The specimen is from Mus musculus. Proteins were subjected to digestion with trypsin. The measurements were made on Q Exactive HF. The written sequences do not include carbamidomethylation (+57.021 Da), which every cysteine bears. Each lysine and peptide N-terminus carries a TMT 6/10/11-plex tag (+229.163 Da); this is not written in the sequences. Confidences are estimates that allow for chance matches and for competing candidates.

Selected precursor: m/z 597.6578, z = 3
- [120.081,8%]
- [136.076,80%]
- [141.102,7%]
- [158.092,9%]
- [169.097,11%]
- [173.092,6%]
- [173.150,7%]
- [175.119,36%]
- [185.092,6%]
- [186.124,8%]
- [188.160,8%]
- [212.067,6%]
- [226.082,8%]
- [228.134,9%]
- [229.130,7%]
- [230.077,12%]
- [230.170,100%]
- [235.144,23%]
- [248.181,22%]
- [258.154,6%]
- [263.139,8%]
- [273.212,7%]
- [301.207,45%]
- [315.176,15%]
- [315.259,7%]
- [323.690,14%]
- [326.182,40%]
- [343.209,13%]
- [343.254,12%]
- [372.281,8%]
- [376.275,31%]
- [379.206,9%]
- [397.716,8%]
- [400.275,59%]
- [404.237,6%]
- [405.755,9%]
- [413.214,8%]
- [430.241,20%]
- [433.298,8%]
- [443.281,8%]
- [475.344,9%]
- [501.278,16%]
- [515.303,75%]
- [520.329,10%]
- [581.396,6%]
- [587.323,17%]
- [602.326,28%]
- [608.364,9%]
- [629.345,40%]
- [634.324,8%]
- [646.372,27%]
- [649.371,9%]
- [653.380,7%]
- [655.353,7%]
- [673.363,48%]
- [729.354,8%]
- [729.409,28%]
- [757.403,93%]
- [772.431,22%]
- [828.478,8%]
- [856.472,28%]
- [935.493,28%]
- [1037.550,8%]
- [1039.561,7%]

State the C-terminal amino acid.
R, arginine.

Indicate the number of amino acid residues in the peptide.
15 amino acid residues.

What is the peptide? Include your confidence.
AVDNQVYVATASPAR [very strong]

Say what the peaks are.
immonium Y (136.076) | PA-CO internal (141.102) | y1-NH3 (158.092) | PA internal (169.097) | AT internal (173.092) | y1 (175.119) | SP internal (185.092) | QV internal (228.134) | y2-NH3 (229.130) | DN internal (230.077) | intact tag (230.170) | VY-CO internal (235.144) | VY internal (263.139) | a1 (273.212) | b1 (301.207) | y3-NH3 (326.182) | y3 (343.209) | a2 (372.281) | b2 (400.275) | y4-NH3 (413.214) | y4 (430.241) | y5 (501.278) | b3 (515.303) | y6 (602.326) | b4 (629.345) | y7-H2O (655.353) | y7 (673.363) | a5 (729.409) | b5 (757.403) | y8 (772.431) | a6 (828.478) | b6 (856.472) | y9 (935.493)

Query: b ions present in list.
b1, b2, b3, b4, b5 and b6.